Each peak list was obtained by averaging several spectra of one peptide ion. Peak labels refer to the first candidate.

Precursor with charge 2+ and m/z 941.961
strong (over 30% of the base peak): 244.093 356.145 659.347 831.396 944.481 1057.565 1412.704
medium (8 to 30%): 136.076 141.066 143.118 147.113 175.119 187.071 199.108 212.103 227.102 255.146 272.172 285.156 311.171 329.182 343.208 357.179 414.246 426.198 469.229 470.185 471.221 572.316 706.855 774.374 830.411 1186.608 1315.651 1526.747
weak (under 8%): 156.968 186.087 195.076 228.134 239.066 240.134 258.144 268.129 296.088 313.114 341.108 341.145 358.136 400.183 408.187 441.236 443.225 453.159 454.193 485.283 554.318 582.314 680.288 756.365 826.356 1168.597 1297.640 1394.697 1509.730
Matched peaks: 175.12 [y1] | 187.07 [b2] | 199.11 [int(PE-CO)] | 212.10 [int(NP)] | 227.10 [int(PE)] | 228.13 [int(IN)] | 240.13 [int(AAP)] | 244.09 [b3] | 255.15 [y2-NH3] | 272.17 [y2] | 285.16 [int(GIN)] | 311.17 [int(AAAP)] | 329.18 [a4] | 341.15 [int(NPE)] | 343.21 [y3] | 356.15 [int(PEE)] | 357.18 [b4] | 400.18 [int(DGIN)] | 414.25 [y4] | 443.23 [a5] | 454.19 [b5-NH3] | 469.23 [int(PEEL)] | 470.19 [int(NPEE)] | 471.22 [b5] | 485.28 [y5] | 572.32 [y6] | 582.31 [int(PEELL)] | 659.35 [y7] | 680.29 [b7-NH3] | 706.86 [y14^2] | 756.37 [y8-H2O] | 774.37 [y8] | 826.36 [b8] | 831.40 [y9] | 944.48 [y10] | 1057.57 [y11] | 1168.60 [y12-H2O] | 1186.61 [y12] | 1297.64 [y13-H2O] | 1315.65 [y13] | 1394.70 [y14-H2O] | 1412.70 [y14] | 1509.73 [y15-NH3] | 1526.75 [y15]
Best match: ADGINPEELLGN(deam)SSAAAPR, 99%
Modifications: deamidation on N12; Calculated mass: 1881.9068 Da; Share of listed intensity explained: 85%; Order taken from the database: A1-D2

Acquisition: The sample was prepared from Escherichia coli. The spectra were recorded with HCD fragmentation.